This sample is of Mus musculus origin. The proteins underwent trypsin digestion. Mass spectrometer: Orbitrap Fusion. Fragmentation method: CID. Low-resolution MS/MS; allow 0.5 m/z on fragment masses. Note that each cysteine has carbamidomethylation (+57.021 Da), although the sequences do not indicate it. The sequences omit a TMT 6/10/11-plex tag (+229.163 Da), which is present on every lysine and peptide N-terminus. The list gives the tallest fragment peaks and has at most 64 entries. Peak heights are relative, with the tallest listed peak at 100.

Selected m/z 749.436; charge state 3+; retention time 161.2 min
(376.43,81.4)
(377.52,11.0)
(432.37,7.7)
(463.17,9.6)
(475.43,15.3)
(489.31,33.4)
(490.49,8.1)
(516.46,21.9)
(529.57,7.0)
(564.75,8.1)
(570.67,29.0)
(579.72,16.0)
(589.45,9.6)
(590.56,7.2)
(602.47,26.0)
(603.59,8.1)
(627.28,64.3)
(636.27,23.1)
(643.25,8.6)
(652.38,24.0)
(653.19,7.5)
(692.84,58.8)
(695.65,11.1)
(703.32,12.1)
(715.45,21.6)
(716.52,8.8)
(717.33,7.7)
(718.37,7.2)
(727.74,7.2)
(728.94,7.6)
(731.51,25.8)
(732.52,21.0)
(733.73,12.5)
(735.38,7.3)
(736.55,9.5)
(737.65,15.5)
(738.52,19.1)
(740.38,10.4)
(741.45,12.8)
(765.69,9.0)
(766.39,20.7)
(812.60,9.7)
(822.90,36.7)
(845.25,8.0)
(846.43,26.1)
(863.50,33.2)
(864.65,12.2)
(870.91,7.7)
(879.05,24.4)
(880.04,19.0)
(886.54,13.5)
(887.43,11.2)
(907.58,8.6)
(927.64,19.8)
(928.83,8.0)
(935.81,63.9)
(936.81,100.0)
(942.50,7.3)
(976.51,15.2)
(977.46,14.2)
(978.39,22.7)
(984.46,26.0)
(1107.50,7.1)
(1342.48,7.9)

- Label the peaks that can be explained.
  376.43 y1 | 377.52 y1 isotope | 432.37 y5++ | 475.43 y2 | 570.67 b3 or b9-H2O++ | 579.72 b9++ | 589.45 y3 | 627.28 b10-H2O++ | 636.27 b10++ | 692.84 b11++ | 703.32 y4 | 812.60 b6-NH3 | 863.50 y5 | 864.65 y5 isotope | 886.54 b14++ | 935.81 b15++ | 942.50 b7 | 976.51 y6

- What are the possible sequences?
  IINTASIQSLICNNVK
P(correct): 99%

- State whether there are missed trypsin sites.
  The peptide contains none.

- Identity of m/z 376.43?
  m/z 376.43, ion y1, the last residue (K), charge 1+.